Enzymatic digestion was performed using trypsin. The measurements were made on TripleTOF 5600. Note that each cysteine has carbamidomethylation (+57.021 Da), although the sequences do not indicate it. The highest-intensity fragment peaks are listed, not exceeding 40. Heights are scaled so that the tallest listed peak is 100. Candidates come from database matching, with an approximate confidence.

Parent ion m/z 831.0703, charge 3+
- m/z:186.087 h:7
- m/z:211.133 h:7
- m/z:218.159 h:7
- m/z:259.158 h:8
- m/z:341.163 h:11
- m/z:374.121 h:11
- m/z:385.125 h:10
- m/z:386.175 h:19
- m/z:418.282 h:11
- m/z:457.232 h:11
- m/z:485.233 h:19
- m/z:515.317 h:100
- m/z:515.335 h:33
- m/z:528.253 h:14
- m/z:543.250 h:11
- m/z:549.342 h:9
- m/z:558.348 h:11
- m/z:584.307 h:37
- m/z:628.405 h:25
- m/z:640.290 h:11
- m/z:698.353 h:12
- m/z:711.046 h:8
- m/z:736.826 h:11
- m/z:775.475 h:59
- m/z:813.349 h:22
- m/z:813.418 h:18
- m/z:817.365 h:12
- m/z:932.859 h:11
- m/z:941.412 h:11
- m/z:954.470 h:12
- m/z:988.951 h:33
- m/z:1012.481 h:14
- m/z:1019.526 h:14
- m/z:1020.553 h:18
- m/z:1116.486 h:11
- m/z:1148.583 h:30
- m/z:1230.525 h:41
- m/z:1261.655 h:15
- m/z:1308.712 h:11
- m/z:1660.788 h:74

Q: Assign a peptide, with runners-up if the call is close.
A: NAAEVVNDQAW(diox)IEDEFIPTVAK
Certainty: highly likely

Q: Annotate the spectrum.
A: 186.087: b2; 374.121: internal-EDE; 485.233: b5; 515.317: y5; 584.307: b6; 628.405: y6; 698.353: b7; 775.475: y7; 954.470: y16²⁺; 1012.481: b10; 1019.526: y9; 1148.583: y10; 1230.525: b11; 1261.655: y11